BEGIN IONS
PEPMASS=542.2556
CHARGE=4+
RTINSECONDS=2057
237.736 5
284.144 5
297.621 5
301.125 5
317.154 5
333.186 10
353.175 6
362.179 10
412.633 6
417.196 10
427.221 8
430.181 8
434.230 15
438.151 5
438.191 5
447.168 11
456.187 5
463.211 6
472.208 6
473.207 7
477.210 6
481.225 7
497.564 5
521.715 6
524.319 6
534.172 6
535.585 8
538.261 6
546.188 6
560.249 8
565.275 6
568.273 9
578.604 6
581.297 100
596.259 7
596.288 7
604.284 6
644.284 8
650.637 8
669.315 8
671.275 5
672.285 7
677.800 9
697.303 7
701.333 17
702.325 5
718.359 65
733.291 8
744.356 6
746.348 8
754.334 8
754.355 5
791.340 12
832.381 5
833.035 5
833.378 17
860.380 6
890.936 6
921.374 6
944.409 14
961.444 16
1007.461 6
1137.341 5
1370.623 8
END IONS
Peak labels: {"internal HY": 301.13, "y3": 333.19, "b4": 417.20, "y4": 434.23, "internal TSEE": 447.17, "y8 2+": 481.23, "internal YFVQ": 538.26, "y5": 581.30, "y10 2+": 604.28, "y6-NH3": 701.33, "y6": 718.36, "y12 2+": 754.36, "y7": 833.38, "y8-NH3": 944.41, "y8": 961.44, "y11": 1370.62}
Peptide matches:
- VTSEELHYFVQN(deam)HFTSAR, probability 0.98
Modified residues: deamidation on N12
Precursor error: -11.3 ppm
Backbone bonds with an ion: 10 of 17
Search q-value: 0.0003
Precursor neutral mass: 2164.993 Da

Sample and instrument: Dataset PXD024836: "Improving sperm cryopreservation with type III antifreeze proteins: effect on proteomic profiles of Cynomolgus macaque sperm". The protease here was trypsin. The spectra were recorded on timsTOF Pro.